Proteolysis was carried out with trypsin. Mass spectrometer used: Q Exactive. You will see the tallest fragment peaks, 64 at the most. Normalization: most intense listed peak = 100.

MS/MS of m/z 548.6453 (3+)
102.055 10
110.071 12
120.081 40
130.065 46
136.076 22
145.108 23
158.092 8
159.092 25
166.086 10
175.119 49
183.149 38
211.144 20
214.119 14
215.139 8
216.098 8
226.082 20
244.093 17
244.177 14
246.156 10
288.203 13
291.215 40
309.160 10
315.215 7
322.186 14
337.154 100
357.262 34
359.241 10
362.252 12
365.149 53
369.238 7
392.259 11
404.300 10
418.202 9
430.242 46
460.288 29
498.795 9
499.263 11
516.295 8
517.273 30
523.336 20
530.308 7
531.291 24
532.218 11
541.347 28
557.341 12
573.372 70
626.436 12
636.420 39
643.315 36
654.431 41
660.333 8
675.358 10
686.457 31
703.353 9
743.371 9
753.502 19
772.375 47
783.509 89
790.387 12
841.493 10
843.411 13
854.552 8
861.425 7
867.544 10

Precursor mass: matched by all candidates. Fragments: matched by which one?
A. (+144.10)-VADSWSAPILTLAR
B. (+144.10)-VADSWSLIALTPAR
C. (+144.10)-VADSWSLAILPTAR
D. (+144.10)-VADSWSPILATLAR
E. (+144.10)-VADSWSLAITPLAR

(+144.10)-VADSWSAPILTLAR, labeled A.

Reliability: high
Explained peaks: [(783.509, "y7"), (573.372, "y5"), (175.119, "y1"), (772.375, "b6-H2O"), (430.242, "b3"), (686.457, "y6"), (517.273, "b4"), (460.288, "y4"), (159.092, "W immonium"), (145.108, "tag ion"), (244.177, "b1"), (843.411, "b7-H2O"), (790.387, "b6"), (392.259, "y7^2"), (499.263, "b4-H2O"), (246.156, "y2"), (359.241, "y3"), (675.358, "a5"), (703.353, "b5"), (854.552, "y8"), (158.092, "y1-NH3"), (861.425, "b7"), (315.215, "b2")]